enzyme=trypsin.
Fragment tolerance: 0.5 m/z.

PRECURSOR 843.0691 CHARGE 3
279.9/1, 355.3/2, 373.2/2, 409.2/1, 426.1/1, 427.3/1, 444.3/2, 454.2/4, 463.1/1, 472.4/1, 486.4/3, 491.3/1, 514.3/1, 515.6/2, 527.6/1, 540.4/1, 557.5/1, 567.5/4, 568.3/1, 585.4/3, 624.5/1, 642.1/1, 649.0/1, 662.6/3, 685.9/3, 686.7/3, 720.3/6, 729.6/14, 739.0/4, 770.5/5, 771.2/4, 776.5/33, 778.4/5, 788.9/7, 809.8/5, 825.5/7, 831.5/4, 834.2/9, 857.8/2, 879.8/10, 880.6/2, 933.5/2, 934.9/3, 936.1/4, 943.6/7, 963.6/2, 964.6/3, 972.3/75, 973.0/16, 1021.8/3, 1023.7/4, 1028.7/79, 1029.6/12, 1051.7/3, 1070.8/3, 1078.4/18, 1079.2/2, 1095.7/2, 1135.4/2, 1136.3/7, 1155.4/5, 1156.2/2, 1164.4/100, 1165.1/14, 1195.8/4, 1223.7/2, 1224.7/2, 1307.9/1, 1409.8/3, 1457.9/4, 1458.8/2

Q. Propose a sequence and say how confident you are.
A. TVGDVIGQYHPHGDSSVYEAMVR(+10), probability 0.99

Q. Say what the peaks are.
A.
486.4  y4
585.4  b6
720.3  y13-H2O++
729.6  y13++
739.0  b14++
770.5  b8
776.5  y21+++
778.4  y6
788.9  y14-H2O++
879.8  y15++
933.5  b9
943.6  y16++
964.6  y8
972.3  y17++
1021.8  b19++
1028.7  y18++
1051.7  y9
1078.4  y19++
1135.4  y20++
1164.4  y21++